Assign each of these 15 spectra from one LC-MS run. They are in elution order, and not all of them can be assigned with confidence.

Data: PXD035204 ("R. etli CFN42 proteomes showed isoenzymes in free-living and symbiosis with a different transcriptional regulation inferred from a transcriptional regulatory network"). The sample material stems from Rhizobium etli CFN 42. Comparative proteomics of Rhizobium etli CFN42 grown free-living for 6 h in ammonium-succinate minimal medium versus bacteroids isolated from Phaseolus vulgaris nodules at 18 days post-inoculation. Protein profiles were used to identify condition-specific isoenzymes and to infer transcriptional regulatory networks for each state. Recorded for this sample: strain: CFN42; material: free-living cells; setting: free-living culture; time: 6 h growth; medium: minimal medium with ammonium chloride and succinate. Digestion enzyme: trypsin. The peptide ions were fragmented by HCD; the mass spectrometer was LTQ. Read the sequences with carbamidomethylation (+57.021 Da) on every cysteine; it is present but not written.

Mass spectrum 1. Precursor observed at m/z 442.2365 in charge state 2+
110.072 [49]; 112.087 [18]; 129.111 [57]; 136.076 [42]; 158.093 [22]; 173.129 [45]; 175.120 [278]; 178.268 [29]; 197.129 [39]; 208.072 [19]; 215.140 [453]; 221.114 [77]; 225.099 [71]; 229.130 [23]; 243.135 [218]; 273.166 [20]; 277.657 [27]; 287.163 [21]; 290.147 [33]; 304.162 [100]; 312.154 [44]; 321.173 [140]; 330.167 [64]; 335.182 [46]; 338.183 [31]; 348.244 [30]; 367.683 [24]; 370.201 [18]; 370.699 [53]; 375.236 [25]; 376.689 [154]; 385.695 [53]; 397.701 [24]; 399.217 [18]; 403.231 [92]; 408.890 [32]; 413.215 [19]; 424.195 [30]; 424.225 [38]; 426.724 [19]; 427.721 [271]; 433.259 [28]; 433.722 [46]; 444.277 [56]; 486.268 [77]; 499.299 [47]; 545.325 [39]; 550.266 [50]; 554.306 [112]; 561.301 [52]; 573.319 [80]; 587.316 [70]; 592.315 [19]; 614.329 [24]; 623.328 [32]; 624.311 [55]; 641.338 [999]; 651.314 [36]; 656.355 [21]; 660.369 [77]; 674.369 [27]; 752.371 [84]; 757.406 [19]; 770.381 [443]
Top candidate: LESLHER (moderate)
Peak annotations: 110.072 Imm-H; 112.087 Imm-R-17; 158.093 y1-17; 175.120 y1; 215.140 a2; 243.135 b2; 277.657 y4^2+; 304.162 y2; 312.154 b3-18; 321.173 y5^2+; 330.167 b3; 338.183 internal SLH; 376.689 y6-18^2+; 385.695 y6^2+; 424.195 y3-17; 433.722 p-17^2+; 554.306 y4; 623.328 y5-18; 624.311 y5-17; 641.338 y5; 752.371 y6-18; 770.381 y6

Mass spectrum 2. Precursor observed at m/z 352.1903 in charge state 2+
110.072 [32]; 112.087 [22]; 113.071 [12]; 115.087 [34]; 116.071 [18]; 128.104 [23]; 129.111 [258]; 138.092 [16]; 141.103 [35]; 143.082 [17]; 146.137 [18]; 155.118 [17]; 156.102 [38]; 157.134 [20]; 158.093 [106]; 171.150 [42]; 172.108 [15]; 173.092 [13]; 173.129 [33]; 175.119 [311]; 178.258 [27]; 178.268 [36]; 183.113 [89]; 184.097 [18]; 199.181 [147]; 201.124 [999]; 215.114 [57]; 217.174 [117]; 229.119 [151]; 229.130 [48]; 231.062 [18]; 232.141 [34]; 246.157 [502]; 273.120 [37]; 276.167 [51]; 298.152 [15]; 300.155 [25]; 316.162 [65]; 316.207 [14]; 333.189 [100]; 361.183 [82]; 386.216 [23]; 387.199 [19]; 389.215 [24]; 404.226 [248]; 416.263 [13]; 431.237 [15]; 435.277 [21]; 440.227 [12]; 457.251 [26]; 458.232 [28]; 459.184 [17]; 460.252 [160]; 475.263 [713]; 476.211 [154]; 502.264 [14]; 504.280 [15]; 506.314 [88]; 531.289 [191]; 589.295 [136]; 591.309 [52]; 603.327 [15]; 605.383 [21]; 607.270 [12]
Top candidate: DLAATGR (high)
Intensity explained: 53%
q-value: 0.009
Taxon: Rhizobium etli
Peak annotations: 112.087 Imm-R-17; 115.087 internal AA-28; 143.082 internal AA; 158.093 y1-17; 173.092 internal AT; 175.119 y1; 201.124 a2; 215.114 y2-17; 229.119 b2; 229.130 y5-18^2+; 232.141 y2; 300.155 b3; 316.162 y3-17; 333.189 y3; 386.216 y4-18; 387.199 y4-17; 404.226 y4; 457.251 y5-18; 458.232 y5-17; 475.263 y5

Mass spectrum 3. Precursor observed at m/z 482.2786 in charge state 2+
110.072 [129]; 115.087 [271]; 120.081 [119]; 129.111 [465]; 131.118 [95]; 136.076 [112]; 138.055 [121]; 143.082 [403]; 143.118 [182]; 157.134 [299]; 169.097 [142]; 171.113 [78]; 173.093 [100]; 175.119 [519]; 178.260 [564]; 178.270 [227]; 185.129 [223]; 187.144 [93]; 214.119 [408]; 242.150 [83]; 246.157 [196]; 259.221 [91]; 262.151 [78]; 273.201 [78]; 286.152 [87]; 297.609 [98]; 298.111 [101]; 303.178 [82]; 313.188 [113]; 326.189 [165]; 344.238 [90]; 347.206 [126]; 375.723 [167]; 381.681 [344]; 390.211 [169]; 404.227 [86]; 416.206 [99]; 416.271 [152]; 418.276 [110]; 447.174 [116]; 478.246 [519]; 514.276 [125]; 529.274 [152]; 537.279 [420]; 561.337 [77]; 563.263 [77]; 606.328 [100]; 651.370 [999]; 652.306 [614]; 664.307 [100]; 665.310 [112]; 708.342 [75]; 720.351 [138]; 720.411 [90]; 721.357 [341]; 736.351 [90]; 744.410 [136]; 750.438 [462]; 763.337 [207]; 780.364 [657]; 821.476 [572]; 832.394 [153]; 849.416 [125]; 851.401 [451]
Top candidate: unidentified
Some peaks fit a peptide that may have been co-isolated: LAQDFSQR (2+), giving 175.119 y1; 185.129 b2; 303.178 y2; 313.188 b3; 390.211 y3; 537.279 y4; 652.306 y5; 780.364 y6; 851.401 y7

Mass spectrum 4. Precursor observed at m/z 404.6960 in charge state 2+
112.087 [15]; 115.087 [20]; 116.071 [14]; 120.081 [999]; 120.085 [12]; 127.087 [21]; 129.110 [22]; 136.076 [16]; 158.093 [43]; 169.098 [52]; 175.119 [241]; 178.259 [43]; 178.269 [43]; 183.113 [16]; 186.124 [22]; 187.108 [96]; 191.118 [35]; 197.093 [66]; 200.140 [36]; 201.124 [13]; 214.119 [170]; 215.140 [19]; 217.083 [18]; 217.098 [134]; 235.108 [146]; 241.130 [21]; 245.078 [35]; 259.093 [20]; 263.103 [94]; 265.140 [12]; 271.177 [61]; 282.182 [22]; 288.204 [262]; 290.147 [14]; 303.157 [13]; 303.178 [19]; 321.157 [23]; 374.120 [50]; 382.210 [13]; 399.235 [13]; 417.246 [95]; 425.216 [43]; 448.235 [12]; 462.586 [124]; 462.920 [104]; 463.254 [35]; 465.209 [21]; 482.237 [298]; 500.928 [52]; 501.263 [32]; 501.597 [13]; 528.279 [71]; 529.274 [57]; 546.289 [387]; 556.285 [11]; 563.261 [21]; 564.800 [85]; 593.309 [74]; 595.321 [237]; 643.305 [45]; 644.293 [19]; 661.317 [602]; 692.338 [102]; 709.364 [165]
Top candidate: no confident match

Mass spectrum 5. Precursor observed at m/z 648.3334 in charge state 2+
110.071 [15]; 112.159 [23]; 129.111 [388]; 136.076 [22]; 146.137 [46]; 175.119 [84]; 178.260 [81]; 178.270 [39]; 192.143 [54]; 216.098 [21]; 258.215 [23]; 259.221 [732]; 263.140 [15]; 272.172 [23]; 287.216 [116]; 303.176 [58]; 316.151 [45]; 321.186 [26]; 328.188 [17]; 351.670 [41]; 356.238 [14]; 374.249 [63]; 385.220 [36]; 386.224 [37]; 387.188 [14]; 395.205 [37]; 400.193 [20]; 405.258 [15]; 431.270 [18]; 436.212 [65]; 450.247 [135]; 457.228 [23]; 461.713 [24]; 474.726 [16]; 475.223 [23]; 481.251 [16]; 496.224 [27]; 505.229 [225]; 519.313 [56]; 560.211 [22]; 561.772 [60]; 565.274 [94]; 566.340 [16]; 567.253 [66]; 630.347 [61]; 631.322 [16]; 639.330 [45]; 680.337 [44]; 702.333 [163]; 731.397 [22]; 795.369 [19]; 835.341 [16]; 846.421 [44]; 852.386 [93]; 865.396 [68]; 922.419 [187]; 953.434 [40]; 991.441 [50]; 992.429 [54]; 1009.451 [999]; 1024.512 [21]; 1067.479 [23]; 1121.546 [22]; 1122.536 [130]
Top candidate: unknown

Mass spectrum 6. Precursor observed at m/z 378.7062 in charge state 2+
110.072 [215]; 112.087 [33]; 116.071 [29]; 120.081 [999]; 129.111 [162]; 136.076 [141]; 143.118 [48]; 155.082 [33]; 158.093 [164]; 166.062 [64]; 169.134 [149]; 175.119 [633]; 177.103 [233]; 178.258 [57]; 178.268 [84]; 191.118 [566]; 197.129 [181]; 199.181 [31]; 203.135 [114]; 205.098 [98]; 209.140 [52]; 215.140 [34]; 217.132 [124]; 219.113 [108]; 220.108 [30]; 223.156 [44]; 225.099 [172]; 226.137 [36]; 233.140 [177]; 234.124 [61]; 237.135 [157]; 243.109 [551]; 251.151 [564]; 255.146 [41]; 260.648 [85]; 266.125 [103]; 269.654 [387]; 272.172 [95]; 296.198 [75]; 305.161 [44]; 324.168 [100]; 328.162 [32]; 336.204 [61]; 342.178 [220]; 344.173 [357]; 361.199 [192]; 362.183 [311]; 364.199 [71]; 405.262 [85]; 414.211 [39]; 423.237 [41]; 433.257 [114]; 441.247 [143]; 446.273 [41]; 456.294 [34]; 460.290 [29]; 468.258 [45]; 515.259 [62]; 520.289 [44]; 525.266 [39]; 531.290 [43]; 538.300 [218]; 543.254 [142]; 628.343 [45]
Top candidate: FAPVVHS (low)
Peak annotations: 110.072 Imm-H; 120.081 Imm-F; 169.134 internal PV-28; 191.118 a2; 197.129 internal PV; 209.140 internal VH-28; 219.113 b2; 225.099 y2-18; 237.135 internal VH; 243.109 y2; 260.648 y5-18^2+; 269.654 y5^2+; 296.198 internal PVV; 324.168 y3-18; 336.204 internal VVH; 342.178 y3; 423.237 y4-18; 433.257 internal PVVH; 441.247 y4; 520.289 y5-18; 538.300 y5

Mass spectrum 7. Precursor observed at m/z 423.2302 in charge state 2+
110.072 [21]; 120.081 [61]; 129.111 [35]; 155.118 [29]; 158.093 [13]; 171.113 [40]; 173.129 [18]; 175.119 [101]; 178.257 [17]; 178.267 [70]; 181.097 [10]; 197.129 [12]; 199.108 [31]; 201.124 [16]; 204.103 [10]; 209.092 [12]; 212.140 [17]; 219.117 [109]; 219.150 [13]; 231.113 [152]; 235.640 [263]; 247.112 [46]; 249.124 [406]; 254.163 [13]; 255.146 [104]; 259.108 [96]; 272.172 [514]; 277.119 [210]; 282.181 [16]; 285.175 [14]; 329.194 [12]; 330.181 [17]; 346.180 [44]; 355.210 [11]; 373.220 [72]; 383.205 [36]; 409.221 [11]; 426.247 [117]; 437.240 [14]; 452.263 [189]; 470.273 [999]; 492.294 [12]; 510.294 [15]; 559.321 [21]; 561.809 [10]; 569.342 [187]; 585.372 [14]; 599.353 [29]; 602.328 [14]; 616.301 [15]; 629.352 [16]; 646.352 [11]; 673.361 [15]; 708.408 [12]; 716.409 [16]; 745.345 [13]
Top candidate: EFVPTPR (high)
Intensity explained: 77%
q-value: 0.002
Taxon: Rhizobium etli
Peak annotations: 120.081 Imm-F; 158.093 y1-17; 171.113 internal PT-28; 175.119 y1; 181.097 internal PT-18; 197.129 internal VP; 199.108 internal PT; 235.640 y4^2+; 249.124 a2; 254.163 y2-18; 255.146 y2-17; 259.108 b2-18; 272.172 y2; 277.119 b2; 285.175 y5^2+; 355.210 y3-18; 373.220 y3; 452.263 y4-18; 470.273 y4; 569.342 y5; 716.409 y6

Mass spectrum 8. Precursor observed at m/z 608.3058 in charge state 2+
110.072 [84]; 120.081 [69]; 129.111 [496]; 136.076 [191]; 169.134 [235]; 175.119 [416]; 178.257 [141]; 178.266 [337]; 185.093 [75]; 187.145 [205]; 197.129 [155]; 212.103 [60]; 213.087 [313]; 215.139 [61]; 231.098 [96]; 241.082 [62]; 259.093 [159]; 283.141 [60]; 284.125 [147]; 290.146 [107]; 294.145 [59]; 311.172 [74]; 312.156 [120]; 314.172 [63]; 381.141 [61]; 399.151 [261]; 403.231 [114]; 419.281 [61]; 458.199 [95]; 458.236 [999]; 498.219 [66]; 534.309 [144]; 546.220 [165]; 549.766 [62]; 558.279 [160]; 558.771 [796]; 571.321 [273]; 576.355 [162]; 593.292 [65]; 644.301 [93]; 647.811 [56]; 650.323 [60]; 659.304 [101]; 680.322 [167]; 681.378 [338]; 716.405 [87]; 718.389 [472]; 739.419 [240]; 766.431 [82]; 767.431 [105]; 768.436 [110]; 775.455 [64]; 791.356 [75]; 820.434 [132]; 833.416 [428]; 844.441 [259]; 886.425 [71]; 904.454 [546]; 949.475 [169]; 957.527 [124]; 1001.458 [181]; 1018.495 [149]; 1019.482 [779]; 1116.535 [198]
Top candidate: no reliable match

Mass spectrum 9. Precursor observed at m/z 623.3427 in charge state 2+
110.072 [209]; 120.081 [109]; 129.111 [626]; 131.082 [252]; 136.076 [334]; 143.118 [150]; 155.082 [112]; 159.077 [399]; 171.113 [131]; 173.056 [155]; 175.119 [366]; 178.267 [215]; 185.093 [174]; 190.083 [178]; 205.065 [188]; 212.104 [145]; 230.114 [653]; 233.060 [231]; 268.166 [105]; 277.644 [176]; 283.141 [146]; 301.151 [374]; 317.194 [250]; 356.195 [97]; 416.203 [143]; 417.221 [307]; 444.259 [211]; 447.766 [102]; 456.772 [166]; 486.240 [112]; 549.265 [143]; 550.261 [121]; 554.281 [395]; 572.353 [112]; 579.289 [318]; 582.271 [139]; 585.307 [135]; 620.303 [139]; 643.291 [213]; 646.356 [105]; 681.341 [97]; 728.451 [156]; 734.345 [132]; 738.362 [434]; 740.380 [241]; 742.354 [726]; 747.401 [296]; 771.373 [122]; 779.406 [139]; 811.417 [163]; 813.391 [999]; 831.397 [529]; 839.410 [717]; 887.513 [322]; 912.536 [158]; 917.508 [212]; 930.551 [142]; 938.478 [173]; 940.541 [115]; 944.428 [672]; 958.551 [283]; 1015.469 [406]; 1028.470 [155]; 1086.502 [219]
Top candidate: unidentified

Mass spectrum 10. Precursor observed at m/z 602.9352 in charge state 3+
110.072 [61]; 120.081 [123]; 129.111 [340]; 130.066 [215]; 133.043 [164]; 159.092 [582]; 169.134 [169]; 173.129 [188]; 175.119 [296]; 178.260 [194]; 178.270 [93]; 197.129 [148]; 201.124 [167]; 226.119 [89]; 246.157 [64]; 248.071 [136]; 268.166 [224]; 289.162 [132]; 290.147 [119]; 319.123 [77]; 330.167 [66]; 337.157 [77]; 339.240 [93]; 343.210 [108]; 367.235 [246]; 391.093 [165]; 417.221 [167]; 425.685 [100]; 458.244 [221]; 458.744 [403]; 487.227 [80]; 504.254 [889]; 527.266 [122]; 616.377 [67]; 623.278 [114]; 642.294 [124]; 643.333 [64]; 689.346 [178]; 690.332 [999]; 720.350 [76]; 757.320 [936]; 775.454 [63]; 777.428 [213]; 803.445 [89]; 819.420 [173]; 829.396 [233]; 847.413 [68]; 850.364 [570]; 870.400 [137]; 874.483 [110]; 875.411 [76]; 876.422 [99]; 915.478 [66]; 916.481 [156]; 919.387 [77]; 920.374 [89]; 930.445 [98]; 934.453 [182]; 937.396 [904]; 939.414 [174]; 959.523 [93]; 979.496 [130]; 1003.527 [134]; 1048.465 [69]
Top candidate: no reliable match

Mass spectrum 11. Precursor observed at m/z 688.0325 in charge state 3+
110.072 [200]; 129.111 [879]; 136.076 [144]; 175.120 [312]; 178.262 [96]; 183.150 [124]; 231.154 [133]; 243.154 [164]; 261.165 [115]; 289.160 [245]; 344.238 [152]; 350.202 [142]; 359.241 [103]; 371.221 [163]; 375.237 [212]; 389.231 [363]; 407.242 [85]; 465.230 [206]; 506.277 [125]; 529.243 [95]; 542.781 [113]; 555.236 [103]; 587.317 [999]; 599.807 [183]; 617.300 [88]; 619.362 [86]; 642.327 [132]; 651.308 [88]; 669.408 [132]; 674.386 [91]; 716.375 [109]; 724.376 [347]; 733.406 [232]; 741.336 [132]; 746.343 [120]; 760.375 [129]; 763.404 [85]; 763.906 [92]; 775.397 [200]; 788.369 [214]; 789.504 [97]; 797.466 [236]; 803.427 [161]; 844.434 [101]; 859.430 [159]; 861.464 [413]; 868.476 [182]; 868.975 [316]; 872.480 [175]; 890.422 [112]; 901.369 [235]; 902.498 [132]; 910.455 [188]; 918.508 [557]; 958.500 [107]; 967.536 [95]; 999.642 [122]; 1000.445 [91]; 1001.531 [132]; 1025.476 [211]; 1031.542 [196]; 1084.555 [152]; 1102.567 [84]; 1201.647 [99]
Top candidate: unassigned

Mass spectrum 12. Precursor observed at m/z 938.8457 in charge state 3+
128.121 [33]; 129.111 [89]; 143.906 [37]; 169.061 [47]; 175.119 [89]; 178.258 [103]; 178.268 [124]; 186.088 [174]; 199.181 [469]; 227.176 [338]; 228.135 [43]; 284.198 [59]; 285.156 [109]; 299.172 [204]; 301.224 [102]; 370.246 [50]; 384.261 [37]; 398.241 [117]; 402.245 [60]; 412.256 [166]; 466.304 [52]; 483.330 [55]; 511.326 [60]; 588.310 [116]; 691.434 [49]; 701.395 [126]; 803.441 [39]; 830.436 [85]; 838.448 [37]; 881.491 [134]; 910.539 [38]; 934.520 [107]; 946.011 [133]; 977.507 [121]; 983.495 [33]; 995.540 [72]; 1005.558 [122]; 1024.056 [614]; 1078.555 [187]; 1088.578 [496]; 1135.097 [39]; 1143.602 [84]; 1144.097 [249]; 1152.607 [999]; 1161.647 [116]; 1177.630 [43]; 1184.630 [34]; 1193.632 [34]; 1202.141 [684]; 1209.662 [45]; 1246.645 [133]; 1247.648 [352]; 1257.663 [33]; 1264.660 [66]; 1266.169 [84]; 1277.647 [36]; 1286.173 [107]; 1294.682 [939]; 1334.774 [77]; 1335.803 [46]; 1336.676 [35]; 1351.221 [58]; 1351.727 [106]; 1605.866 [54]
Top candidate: no peptide assigned

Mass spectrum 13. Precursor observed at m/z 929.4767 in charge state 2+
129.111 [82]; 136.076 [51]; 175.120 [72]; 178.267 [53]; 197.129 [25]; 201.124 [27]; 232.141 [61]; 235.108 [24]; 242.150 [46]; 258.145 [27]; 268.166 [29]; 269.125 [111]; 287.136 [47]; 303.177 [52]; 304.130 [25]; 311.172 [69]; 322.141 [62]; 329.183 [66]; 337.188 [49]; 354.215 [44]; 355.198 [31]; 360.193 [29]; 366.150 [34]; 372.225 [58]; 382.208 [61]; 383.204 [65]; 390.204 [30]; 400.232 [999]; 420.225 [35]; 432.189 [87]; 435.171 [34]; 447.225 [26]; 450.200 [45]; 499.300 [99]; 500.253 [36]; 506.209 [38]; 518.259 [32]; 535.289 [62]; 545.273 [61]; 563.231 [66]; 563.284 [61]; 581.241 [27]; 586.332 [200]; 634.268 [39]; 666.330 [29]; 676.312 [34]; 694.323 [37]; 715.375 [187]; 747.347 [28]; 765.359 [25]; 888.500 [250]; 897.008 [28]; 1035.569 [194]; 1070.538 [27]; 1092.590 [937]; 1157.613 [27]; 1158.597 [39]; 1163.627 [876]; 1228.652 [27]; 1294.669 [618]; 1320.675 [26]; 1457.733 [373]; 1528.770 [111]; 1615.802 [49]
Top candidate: none found

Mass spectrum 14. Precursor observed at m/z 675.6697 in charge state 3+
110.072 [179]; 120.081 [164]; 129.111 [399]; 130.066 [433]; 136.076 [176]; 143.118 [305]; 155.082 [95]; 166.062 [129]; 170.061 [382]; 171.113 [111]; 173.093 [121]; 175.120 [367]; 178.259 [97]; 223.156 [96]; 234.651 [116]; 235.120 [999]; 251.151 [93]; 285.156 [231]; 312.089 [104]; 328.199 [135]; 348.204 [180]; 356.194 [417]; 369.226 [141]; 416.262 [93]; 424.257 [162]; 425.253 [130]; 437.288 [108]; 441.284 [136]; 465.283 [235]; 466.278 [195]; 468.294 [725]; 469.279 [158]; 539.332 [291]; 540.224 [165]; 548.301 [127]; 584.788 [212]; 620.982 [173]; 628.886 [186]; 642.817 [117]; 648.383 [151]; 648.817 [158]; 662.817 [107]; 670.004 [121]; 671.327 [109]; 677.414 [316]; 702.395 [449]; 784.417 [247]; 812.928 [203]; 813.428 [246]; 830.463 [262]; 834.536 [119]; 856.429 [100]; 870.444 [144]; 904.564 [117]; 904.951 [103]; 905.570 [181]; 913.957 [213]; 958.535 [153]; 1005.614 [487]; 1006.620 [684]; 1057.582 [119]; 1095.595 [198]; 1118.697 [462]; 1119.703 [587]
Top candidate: no peptide assigned

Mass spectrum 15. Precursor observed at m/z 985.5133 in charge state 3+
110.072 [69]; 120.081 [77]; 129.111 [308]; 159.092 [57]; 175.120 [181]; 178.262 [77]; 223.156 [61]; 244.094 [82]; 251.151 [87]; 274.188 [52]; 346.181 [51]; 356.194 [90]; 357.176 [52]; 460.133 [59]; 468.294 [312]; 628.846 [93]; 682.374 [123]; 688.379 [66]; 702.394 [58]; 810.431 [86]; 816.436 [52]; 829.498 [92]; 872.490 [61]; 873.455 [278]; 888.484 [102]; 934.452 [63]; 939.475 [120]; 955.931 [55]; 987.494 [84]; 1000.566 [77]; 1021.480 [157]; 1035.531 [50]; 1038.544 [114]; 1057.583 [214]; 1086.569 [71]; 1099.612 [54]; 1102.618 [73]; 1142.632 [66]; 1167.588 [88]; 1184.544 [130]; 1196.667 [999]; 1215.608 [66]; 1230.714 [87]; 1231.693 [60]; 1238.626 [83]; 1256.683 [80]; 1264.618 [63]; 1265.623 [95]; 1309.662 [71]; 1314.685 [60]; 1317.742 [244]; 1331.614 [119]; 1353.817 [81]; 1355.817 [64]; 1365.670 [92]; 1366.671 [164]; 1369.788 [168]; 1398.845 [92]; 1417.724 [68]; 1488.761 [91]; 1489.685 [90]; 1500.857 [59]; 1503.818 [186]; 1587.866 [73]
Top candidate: no reliable match